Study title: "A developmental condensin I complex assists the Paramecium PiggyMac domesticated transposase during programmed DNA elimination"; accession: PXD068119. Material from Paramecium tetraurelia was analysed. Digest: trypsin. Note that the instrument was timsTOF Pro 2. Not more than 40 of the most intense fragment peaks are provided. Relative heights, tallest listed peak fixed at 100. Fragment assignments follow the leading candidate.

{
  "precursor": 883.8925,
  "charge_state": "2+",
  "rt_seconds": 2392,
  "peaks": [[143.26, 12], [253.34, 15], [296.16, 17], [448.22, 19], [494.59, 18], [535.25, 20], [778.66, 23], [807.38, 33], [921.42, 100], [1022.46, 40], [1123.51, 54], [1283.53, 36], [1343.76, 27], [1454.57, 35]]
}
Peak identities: y4 = 535.25, y7 +GTN = 807.38, y8 +N = 921.42, y9 +T = 1022.46, y10 +T = 1123.51, y11 +C[Carbamidomethyl] = 1283.53, b3 +[Gln->pyro-Glu]-QAI = 296.16, y13-NH3 = 1454.57
Candidates: {"[Gln->pyro-Glu]-QAISTC[Carbamidomethyl]TTNGTNC[Carbamidomethyl]VTR": "90%"}
Elemental formula: C68H115N23O28S2
Monoisotopic mass: 1765.7723 Da
Precursor error: -1.1 ppm
Bonds covered: 7 of 15
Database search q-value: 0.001
Order taken from the database: Q1-I3, S4-T5, G10-N12, C13-R16